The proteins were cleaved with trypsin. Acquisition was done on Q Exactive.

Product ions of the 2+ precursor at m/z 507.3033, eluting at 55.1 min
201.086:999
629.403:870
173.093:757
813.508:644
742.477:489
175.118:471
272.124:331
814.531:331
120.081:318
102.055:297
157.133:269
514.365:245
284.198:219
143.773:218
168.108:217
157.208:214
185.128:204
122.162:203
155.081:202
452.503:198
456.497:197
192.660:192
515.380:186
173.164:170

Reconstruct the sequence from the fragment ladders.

Taking the precursor at m/z 507.3033 with its charge of 2+, we get a neutral mass of 1012.592 Da.

The y series is read from the C-terminus and starts from water plus a proton (19.018):
y1 175.118: +156.100 = R
y? 514.365: +339.247 = a gap that this step does not resolve
y? 629.403: +115.038 = D
y? 742.477: +113.074 = L/I
y? 813.508: +71.031 = A
Remainder from the last y ion to MH+: 200.09 = a mass that would fit A + E

b ladder, starting at 1.007 for a proton, read from the N-terminus:
b2 201.086: +200.079 = a mass that would fit A + E
b3 272.124: +71.038 = A

That gives (200.079 Da)ALD(339.247 Da)R; these steps do not settle the rest. Mass does not tell L from I, so L stands for either.

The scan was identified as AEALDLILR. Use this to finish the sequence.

200.079 = AE (calculated 200.080)
339.247 = LIL (calculated 339.252)
Calculated mass 1012.592 Da; observed 1012.592 Da.

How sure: confident
Ions assigned:
  175.118 y1
  514.365 y4
  629.403 y5
  742.477 y6
  813.508 y7
  201.086 b2
  272.124 b3
  173.093 a2
  157.133 int. AL-CO
  185.128 int. AL
  102.055 Imm-E